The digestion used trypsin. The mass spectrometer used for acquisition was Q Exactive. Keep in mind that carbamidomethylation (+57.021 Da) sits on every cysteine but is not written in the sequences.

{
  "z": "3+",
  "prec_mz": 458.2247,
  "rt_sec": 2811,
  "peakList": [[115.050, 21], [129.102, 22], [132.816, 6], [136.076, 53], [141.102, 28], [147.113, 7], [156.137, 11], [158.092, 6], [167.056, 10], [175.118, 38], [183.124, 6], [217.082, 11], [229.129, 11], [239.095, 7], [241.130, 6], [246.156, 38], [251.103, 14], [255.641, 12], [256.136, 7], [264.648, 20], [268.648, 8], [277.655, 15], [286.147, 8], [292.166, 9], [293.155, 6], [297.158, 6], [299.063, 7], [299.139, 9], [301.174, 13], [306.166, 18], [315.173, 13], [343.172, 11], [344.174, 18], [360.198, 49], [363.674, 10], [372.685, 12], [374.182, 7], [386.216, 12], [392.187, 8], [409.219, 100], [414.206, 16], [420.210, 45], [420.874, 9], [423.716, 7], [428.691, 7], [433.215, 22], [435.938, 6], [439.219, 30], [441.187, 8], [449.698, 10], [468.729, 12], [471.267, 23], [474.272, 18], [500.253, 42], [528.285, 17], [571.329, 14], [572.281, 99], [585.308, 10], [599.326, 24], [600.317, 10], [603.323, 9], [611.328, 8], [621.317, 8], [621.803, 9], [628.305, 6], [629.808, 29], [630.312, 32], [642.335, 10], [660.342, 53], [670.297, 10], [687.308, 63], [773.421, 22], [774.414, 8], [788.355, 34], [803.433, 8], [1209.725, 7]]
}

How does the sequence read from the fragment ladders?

With m/z 458.2247 and charge 3+, the precursor has a neutral mass of 1371.652 Da.

Reading the y ions from the C-terminus, with water plus a proton (19.018) as the start:
y1 175.118: +156.100 = R
y2 246.156: +71.038 = A
y3 409.219: +163.063 = Y
y4 572.281: +163.062 = Y
y5 687.308: +115.027 = D
y6 788.355: +101.047 = T
Whole peptide (MH+) minus the last y ion: 584.30 = a gap that this step does not resolve

b series (read from the N-terminus; start 1.007, a proton):
b2 286.147: +285.140 = a gap consistent with E + R, or V + W
b3 343.172: +57.025 = G
b ion 585.308: +242.136 = a gap consistent with E + L/I, or K + N

Reading, N- to C-terminus: <gap 285.140>G<gap 242.136>TDYYAR (unresolved stretches are given as masses).

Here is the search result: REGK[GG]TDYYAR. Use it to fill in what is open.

RE weighs 285.144, for the gap of 285.140.
K[GG] weighs 242.138, for the gap of 242.136.
The peptide's calculated mass is 1371.653 Da.

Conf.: high, 99%
Explained peaks:
136.076,Imm-Y
158.092,y1-17
175.118,y1
229.129,y2-17
246.156,y2
286.147,b2
293.155,b4^2
315.173,a3
343.172,b3
392.187,y3-17
409.219,y3
572.281,y4
585.308,b4
687.308,y5
788.355,y6